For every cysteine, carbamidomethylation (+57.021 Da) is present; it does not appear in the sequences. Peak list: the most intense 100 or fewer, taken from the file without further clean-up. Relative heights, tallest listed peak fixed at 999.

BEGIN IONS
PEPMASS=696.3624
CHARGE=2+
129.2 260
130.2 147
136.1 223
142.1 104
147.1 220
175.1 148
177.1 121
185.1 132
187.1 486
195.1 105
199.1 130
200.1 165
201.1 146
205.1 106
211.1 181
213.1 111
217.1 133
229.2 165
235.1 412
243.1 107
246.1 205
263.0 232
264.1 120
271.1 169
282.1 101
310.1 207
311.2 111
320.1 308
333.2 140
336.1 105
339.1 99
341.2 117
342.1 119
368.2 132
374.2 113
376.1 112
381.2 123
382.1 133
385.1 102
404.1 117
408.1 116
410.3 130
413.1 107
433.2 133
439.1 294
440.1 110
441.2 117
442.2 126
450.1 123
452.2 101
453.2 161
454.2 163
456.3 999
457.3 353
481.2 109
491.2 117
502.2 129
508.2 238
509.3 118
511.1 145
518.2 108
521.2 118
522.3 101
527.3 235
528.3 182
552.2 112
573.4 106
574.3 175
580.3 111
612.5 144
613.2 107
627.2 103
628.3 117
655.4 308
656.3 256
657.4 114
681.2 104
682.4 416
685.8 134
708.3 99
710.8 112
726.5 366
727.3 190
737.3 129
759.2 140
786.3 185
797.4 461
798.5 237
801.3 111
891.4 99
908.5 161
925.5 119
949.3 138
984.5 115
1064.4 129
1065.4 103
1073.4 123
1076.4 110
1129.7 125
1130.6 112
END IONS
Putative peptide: MMGFQAAGAAPIVK
How sure: confident, 99%
Not ruled out: nothing close
Molecular formula: C62H102N16O16S2
Calculated monoisotopic mass: 1390.7101 Da
Precursor error: +0.1 ppm
Intensity explained: 33%
Cleavages seen: 10 of 13
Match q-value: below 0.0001
Measured neutral mass: 1390.710 Da
Interpreted peaks:
| m/z | ion |
|---|---|
| 147.1 | y1 |
| 246.1 | y2 |
| 456.3 | y4 |
| 527.3 | y5 |
| 655.4 | y7 |
| 726.5 | y8 |
| 797.4 | y9 |
| 925.5 | y10 |
| 1129.7 | y12 |
| 263.0 | b2 |
| 320.1 | b3 |
| 737.3 | b7 |
| 229.2 | y2-NH3 |
| 580.3 | y6-H2O |
| 235.1 | a2 |
| 439.1 | a4 |
| 457.3 | y4 iso1 |
| 727.3 | y8 iso1 |
| 798.5 | y9 iso1 |
| 1130.6 | y12 iso1 |

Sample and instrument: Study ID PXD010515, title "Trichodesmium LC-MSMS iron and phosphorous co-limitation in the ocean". The analysed material came from Trichodesmium erythraeum IMS101. Sample conditions: strain: IMS101. Enzymatic digestion was performed using trypsin. Instrument = Orbitrap Fusion. The fragment scans are low resolution (about ±0.5 m/z).